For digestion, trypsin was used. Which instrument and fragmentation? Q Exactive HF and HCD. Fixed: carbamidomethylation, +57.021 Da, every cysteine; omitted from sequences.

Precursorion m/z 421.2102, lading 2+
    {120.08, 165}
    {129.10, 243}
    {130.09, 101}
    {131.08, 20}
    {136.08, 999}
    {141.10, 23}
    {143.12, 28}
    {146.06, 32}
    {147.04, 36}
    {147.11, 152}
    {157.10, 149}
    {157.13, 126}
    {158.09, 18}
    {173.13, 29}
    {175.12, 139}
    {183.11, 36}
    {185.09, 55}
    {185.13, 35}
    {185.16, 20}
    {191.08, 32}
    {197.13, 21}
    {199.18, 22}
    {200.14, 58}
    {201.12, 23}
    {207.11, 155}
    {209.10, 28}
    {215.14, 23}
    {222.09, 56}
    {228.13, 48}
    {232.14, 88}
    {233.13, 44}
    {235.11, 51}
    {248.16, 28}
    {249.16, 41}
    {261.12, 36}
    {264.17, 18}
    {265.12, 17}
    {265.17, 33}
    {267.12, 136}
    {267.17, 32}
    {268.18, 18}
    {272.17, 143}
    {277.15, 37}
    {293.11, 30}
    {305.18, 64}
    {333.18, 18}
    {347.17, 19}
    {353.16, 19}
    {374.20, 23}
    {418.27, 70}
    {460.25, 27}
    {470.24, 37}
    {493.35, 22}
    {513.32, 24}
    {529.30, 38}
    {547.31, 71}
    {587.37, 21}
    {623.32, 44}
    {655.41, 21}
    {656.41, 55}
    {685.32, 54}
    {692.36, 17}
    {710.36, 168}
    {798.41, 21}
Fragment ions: 129.10 y1-H2O, 130.09 y1-NH3, 136.08 Imm-Y, 147.11 y1, 201.12 y4-NH3^2+, 248.16 y2, 265.12 int YE-CO, 267.12 a2, 293.11 int YE, 305.18 y3, 418.27 y4, 529.30 y5-H2O, 547.31 y5, 692.36 y6-H2O
Putative peptide: MYELGTK
Match confidence: 99%
Lower-ranked matches: n/a
Theoretical neutral mass: 840.4051 Da; Precursor mass error: +0.8 ppm; Intensity explained: 45%; Cleavages seen: 5 of 6